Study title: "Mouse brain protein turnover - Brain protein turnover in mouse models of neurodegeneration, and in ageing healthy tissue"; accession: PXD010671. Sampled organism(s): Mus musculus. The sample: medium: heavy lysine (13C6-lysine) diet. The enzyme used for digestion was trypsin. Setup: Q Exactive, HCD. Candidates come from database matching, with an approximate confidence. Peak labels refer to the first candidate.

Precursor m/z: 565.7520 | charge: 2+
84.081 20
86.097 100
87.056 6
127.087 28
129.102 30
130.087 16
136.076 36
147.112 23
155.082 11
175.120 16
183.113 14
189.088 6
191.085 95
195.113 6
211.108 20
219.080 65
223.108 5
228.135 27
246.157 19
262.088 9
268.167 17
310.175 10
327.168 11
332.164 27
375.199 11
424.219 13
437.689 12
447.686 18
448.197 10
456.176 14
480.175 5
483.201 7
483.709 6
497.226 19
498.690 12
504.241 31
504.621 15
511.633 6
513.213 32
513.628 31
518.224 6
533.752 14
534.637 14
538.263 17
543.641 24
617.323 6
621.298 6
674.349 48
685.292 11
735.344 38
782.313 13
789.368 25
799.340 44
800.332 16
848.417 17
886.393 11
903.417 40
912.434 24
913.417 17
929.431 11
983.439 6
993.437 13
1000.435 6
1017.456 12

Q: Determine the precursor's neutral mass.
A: Result 1129.489 Da; calc: (m/z − 1.00728) × 2.

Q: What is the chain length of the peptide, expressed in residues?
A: It has 9 residues.

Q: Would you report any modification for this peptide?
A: Yes. Reportable: oxidation on M1 and oxidation on M5.

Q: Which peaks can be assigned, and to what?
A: Imm-K-NH3 at 84.081, Imm-L/I at 86.097, Imm-N at 87.056, y1-H2O at 129.102, y1-NH3 at 130.087, Imm-Y at 136.076, y1 at 147.112, b2-CH4SO at 155.082, a2 at 191.085, b2 at 219.080, b3-CH4SO at 268.167, y2 at 310.175, b3 at 332.164, y3 at 424.219, y7-NH3++ at 448.197, precursor-CH4SO++ at 533.752, y4 at 538.263, y5-CH4SO at 621.298, y5 at 685.292, y6-CH4SO at 735.344, y6-NH3 at 782.313, y6 at 799.340, y7 at 912.434

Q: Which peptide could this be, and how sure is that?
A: {"M(ox)ALNM(ox)NNYK": "99%"}